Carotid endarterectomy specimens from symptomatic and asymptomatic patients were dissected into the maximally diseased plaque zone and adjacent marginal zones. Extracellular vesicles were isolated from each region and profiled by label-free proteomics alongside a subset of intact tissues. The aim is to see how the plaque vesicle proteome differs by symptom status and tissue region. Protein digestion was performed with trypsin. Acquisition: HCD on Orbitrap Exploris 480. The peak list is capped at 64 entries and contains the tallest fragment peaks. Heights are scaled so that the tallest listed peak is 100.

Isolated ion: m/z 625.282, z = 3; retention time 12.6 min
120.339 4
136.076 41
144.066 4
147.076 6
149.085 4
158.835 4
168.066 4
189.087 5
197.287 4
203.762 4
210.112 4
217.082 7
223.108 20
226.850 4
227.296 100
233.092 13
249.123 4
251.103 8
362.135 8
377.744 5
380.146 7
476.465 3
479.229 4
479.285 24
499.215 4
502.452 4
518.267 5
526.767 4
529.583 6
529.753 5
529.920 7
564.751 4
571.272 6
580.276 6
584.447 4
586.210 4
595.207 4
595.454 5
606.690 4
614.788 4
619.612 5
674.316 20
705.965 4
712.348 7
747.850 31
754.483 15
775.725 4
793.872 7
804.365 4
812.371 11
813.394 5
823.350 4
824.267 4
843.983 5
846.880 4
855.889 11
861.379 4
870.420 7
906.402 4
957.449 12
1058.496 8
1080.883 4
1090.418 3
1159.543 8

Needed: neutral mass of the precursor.
(m/z − 1.00728) × 3 = 1872.824 Da.

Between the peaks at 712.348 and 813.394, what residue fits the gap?
Gap of 101.046 observed, consistent with residue mass 101.048 for threonine (T).

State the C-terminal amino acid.
The residue is arginine (R).

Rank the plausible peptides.
YSEFTSTTSGTGHNQTR (almost certain, 99%)

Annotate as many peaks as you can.
136.076	imm(Y)
747.850	y14++
223.108	a2
674.316	y13++
233.092	b2-H2O
957.449	y9
812.371	y15++
855.889	y16++
1058.496	y10
1159.543	y11
251.103	b2
362.135	b3-H2O
870.420	y8
217.082	internal SE
380.146	b3
712.348	y6
571.272	y11-H2O++
580.276	y11++
619.612	precursor-NH3+++
518.267	y4
813.394	y7
529.753	y10++
189.087	internal TS
479.229	y9++
614.788	y12-H2O++
846.880	y16-H2O++
249.123	internal FT

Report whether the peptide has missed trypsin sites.
No missed sites.

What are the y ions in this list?
y4, y6, y7, y8, y9, y10, y11, y13, y14, y15 and y16.

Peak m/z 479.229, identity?
Assignment for m/z 479.229: y9++, i.e. the last 9 residues (SGTGHNQTR), charge 2+.

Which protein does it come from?
Adhesion G protein-coupled receptor E5 (ADGRE5, P48960), residues 810 to 826.